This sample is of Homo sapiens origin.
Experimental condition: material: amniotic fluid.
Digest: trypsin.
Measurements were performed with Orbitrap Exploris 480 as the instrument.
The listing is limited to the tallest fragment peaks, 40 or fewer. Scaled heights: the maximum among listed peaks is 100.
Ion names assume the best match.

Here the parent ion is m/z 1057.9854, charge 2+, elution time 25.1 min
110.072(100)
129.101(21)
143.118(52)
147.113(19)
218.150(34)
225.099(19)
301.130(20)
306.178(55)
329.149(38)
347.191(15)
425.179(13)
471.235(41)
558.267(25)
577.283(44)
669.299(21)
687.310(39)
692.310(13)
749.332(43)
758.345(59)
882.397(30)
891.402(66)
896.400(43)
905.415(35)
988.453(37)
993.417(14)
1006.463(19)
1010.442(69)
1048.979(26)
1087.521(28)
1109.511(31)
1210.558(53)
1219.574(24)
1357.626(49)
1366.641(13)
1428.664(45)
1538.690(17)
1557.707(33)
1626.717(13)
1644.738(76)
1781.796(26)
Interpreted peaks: y1 +K (147.113), y2 +A (218.150), y3 +E (347.191), y5 +TE (577.283), y6 +D (692.310), y7 +G (749.332), y8 +F (896.400), y9 +N (1010.442), y10 +V (1109.511), y11 +T (1210.558), y12 +F (1357.626), y13 +A (1428.664), y14 +E (1557.707), y15 +S (1644.738), y16 +H (1781.796), y16^2+ (891.402), b3 +(cam)-LYH (471.235), b4 +S (558.267), b5 +E (687.310), b6 +A (758.345), b7 +F (905.415), b8 +T (1006.463), b10 +VN (1219.574), b11 +F (1366.641), b13 +GD (1538.690), y1-H2O (129.101), y9-NH3 (993.417), y15-H2O (1626.717), y16-H2O^2+ (882.397), b5-H2O (669.299), b8-H2O (988.453), b9-H2O (1087.521), a1 (143.118), a2 (306.178), precursor-H2O^2+ (1048.979), internal HS (225.099), internal YH (301.130), internal HSEA (425.179), immonium H (110.072)
Proposed sequence: (cam)-LYHSEAFTVNFGDTEEAK (confidence 0.75); alternatively none of these (confidence 0.25)
Neutral mass: 2113.956 Da